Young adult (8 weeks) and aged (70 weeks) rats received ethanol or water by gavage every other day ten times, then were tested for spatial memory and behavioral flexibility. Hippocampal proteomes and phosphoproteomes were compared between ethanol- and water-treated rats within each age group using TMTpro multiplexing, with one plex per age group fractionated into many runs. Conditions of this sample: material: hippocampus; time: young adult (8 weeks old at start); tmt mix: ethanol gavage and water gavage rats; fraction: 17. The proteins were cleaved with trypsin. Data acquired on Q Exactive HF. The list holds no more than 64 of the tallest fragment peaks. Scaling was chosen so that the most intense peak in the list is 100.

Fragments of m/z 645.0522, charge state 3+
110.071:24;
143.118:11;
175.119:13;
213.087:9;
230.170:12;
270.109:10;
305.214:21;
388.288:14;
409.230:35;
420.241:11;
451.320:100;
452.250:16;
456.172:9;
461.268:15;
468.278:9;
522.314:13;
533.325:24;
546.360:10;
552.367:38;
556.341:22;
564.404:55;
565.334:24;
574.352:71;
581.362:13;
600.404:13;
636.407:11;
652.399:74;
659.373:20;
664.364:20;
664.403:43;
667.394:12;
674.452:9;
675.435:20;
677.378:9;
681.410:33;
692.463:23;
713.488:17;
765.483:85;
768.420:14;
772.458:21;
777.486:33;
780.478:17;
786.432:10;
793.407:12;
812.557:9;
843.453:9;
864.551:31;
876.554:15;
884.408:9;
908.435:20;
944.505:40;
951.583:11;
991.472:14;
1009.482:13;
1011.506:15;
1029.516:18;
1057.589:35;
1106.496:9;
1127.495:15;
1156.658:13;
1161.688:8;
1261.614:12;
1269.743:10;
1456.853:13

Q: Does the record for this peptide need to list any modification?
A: Yes, list a TMTpro tag on the N-terminus and oxidation on M1.

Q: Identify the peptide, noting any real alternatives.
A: [TMTpro]-M[Oxidation]LVLVLGDLHIPHR
Assignment confidence: 99%

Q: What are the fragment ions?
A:
664.403 b3
944.505 y8
1057.589 y9
409.230 y3
777.486 b4
565.334 b2
110.071 immonium H
305.214 intact tag
772.458 y6
659.373 y5
713.488 b4-CH4SO
452.250 b1
876.554 b5
600.404 b3-CH4SO
175.119 y1
522.314 y4
1156.658 y10
636.407 a3
1269.743 y11
812.557 b5-CH4SO
1161.688 b8

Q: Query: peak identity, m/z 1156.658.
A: Assignment for m/z 1156.658: y10, i.e. the last 10 residues (VLGDLHIPHR), charge 1+.

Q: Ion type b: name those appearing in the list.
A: b1, b2, b3, b4, b5 and b8.